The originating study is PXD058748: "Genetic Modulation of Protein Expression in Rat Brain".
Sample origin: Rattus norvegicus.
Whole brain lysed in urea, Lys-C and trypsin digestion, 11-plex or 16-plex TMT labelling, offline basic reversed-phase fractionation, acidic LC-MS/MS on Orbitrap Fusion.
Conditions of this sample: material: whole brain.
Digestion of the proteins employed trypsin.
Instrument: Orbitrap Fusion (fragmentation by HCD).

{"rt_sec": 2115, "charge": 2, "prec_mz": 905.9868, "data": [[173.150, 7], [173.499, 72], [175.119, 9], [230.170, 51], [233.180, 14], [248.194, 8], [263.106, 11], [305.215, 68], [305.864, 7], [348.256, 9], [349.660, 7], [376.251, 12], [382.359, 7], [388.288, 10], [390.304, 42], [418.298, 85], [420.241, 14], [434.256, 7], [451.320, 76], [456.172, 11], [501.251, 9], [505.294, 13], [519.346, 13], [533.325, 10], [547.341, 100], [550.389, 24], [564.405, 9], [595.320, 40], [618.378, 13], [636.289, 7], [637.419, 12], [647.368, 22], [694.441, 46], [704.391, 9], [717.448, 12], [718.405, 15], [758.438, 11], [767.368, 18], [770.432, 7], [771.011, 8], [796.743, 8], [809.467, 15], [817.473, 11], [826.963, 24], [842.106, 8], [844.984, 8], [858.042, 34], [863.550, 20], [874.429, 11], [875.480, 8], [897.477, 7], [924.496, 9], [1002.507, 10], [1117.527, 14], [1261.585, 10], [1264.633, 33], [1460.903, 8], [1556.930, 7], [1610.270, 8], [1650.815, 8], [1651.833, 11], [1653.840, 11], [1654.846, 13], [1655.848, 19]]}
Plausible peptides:
  [TMTpro]-IEPNEDDGSVK[TMTpro] (confidence 0.99)
Molecular formula: C65[13C]14H129N15[15N]4O28 | Theoretical neutral mass: 1809.9606 Da | Share of listed intensity explained: 47% | Bond coverage: 9 of 10 | Observed mass: 1809.959 Da | Order not fixed by the main ion series: P3-N4
Annotated peaks:
  451.320 y1 +K[TMTpro]
  550.389 y2 +V
  637.419 y3 +S
  694.441 y4 +G
  809.467 y5 +D
  924.496 y6 +D
  1264.633 y9 +PNE
  418.298 b1 +[TMTpro]-I
  547.341 b2 +E
  758.438 b4 +PN
  1002.507 b6 +ED
  1117.527 b7 +D
  1261.585 b9 +GS
  390.304 a1
  519.346 a2
  897.477 precursor-17(2+)
  456.172 int PNED
  305.215 tag ion